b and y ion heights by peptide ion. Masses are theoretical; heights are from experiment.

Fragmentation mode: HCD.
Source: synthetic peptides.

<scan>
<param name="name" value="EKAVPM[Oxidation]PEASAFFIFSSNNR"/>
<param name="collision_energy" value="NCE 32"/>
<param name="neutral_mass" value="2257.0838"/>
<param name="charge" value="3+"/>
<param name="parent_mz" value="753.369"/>
<m_z>175.119 258.145 289.162 403.205 428.250 490.237 564.274 577.269 637.808 672.339 724.337 837.421 984.490 1056.503 1127.540 1131.558 1274.609 1289.627 1360.664 1421.677</m_z>
<height>12.0 8.0 2.0 6.0 5.0 23.0 4.0 53.0 5.0 8.0 100.0 43.0 27.0 5.0 13.0 12.0 12.0 5.0 6.0 7.0</height>
<annotation>"y1" "b2" "y2" "y3" "b4" "y4" "b11^2" "y5" "b12^2" "b6" "y6" "y7" "y8" "b10" "b11" "y9" "b12" "y11" "y12" "b13"</annotation>
</scan>

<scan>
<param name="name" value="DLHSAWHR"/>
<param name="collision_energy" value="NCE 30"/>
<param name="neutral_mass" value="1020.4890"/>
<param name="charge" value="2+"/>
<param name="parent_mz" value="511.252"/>
<m_z>175.119 229.118 312.178 366.177 397.196 453.209 453.738 498.257 524.246 569.294 656.326 710.326 847.385</m_z>
<height>23.0 12.0 7.0 33.0 98.0 8.0 17.0 13.0 4.0 24.0 100.0 9.0 2.0</height>
<annotation>"y1" "b2" "y2" "b3" "y6^2" "b4" "y7^2" "y3" "b5" "y4" "y5" "b6" "b7"</annotation>
</scan>

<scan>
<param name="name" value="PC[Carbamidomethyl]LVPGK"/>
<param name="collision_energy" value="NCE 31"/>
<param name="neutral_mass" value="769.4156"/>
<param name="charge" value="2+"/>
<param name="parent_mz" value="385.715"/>
<m_z>147.113 204.134 258.091 301.187 371.175 400.255 470.243 513.340 673.370</m_z>
<height>13.0 17.0 28.0 100.0 32.0 8.0 13.0 3.0 8.0</height>
<annotation>"y1" "y2" "b2" "y3" "b3" "y4" "b4" "y5" "y6"</annotation>
</scan>

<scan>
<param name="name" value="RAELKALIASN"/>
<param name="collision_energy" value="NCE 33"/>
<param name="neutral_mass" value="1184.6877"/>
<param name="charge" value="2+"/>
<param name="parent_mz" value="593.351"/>
<m_z>133.061 220.093 228.146 291.130 299.687 335.206 357.188 391.748 404.214 448.290 470.272 483.808 517.298 527.324 598.367 669.404 716.430 782.488 829.514 895.572 966.609 1053.641</m_z>
<height>83.0 87.5 3.4 44.3 6.8 29.5 23.9 100.0 14.8 59.1 23.9 37.5 4.5 34.1 67.0 58.0 2.3 79.5 2.3 64.8 35.2 4.5</height>
<annotation>"y1" "y2" "b2" "y3" "b5^2" "b6^2" "b3" "b7^2" "y4" "b8^2" "b4" "b9^2" "y5" "b10^2" "b5" "b6" "y7" "b7" "y8" "b8" "b9" "b10"</annotation>
</scan>

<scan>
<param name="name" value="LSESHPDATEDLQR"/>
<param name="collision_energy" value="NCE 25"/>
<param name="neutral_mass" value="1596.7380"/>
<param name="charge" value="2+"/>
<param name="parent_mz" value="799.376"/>
<m_z>175.119 303.178 330.166 416.262 417.198 522.751 531.289 554.257 591.281 634.797 651.310 660.331 699.318 742.834 761.379 766.337 832.416 837.374 947.443 1044.496 1067.464 1181.555 1182.491 1268.587 1295.575 1423.634</m_z>
<height>4.0 1.0 1.0 14.0 1.0 1.0 4.0 51.0 15.0 20.0 1.0 2.0 10.0 9.0 5.0 5.0 10.0 2.0 4.0 100.0 3.0 4.0 11.0 2.0 1.0 2.0</height>
<annotation>"y1" "y2" "b3" "y3" "b4" "y9^2" "y4" "b5" "y10^2" "y11^2" "b6" "y5" "y12^2" "y13^2" "y6" "b7" "y7" "b8" "y8" "y9" "b10" "y10" "b11" "y11" "b12" "b13"</annotation>
</scan>

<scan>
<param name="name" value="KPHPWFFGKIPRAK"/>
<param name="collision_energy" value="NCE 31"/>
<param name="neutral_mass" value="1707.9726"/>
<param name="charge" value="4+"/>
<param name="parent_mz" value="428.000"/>
<m_z>147.113 218.150 226.155 236.156 292.698 356.745 363.214 374.251 385.256 397.211 449.596 458.790 471.304 495.282 499.256 527.633 532.324 584.388 625.364 646.346 673.890 712.483 769.504 793.414 916.573 997.504 1063.641</m_z>
<height>7.0 2.0 11.0 11.0 5.0 2.0 16.0 1.0 8.0 2.0 17.0 14.0 100.0 6.0 2.0 6.0 17.0 16.0 9.0 2.0 26.0 2.0 9.0 1.0 4.0 2.0 3.0</height>
<annotation>"y1" "y2" "b2" "y4^2" "y5^2" "y6^2" "b3" "y3" "y7^2" "b6^2" "y11^3" "y8^2" "y4" "y12^3" "b8^2" "y13^3" "y9^2" "y5" "y10^2" "b5" "y11^2" "y6" "y7" "b6" "y8" "b8" "y9"</annotation>
</scan>

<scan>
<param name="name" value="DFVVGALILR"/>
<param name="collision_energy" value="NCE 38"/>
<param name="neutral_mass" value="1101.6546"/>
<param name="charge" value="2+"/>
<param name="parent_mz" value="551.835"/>
<m_z>175.119 263.103 288.203 362.171 401.287 514.371 585.408 642.430 741.498 840.567</m_z>
<height>16.0 97.0 5.0 19.0 6.0 8.0 10.0 100.0 91.0 26.0</height>
<annotation>"y1" "b2" "y2" "b3" "y3" "y4" "y5" "y6" "y7" "y8"</annotation>
</scan>

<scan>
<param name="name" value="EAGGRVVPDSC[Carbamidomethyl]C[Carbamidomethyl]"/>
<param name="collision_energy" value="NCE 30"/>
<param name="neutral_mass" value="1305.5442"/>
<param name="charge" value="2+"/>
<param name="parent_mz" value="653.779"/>
<m_z>179.048 339.079 426.111 471.231 570.299 638.191 669.368 881.448 968.480 1128.510</m_z>
<height>71.0 33.0 11.0 5.0 8.0 82.0 100.0 16.0 18.0 24.0</height>
<annotation>"y1" "y2" "y3" "b5" "b6" "y5" "b7" "b9" "b10" "b11"</annotation>
</scan>